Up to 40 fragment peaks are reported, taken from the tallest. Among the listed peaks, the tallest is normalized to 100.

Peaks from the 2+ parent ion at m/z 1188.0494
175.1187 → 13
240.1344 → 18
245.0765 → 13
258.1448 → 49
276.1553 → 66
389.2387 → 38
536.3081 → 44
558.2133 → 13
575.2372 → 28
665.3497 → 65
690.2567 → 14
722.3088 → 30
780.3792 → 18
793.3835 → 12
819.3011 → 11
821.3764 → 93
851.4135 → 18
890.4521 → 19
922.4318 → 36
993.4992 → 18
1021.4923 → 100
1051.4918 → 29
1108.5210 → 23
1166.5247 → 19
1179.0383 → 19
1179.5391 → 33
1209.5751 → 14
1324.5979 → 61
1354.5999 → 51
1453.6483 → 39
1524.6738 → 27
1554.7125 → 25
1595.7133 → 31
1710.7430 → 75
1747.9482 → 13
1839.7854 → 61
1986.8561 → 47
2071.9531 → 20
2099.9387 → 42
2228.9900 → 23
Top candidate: C[+39.9949]RGFAFVTVSTDEAADEFIEK
Probability: 0.70
Next best: none of these (prob. 0.30)
Assigned peaks: 245.0765 [int DE], 258.1448 [y2-H2O], 276.1553 [y2], 389.2387 [y3], 536.3081 [y4], 558.2133 [b5-NH3], 575.2372 [b5], 665.3497 [y5], 722.3088 [b6], 780.3792 [y6], 793.3835 [a7], 821.3764 [b7], 851.4135 [y7], 922.4318 [b8], 993.4992 [a9], 1021.4923 [b9], 1051.4918 [y9], 1108.5210 [b10], 1166.5247 [y10], 1179.0383 [prec-H2O++], 1179.5391 [prec-NH3++], 1209.5751 [b11], 1324.5979 [b12], 1354.5999 [y12], 1453.6483 [b13], 1524.6738 [b14], 1554.7125 [y14], 1595.7133 [b15], 1710.7430 [b16], 1839.7854 [b17], 1986.8561 [b18], 2071.9531 [a19], 2099.9387 [b19], 2228.9900 [b20]

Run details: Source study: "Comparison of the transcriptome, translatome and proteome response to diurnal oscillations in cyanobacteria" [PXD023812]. Organism of origin: Synechocystis sp. PCC 6803 substr. GT-I. The sample: strain: PCC 6803 substrain GT-I; material: cells; medium: BG-11; setting: turbidostat photobioreactor, artificial day-night light regime, 7% CO2. Digestion protease: trypsin. Acquired on Q Exactive HF with HCD.